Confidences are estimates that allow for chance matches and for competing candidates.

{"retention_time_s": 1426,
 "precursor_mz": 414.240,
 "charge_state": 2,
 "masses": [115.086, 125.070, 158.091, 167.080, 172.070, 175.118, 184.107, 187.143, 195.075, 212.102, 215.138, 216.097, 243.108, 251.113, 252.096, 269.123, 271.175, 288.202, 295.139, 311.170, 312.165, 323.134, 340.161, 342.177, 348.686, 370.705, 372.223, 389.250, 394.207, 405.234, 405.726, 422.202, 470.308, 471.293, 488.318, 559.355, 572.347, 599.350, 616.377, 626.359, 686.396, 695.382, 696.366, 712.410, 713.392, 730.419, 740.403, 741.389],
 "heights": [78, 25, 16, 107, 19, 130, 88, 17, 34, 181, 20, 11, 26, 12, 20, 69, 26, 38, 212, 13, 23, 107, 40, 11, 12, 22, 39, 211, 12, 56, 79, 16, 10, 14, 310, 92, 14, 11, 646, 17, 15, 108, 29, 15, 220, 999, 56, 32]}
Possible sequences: none found

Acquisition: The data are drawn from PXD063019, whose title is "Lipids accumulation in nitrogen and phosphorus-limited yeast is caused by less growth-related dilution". Species in the dataset: Yarrowia lipolytica and Rhodotorula toruloides. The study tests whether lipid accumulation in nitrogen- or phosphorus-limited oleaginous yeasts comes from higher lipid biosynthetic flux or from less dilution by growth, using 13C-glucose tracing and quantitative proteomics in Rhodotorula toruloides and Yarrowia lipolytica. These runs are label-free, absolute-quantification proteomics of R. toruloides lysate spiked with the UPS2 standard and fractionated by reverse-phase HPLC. Sample conditions: strain: IFO0880; material: cells; method: label-free data-dependent acquisition, Orbitrap Fusion Lumos. Digestion protease: trypsin. For these spectra the fragmentation method was HCD.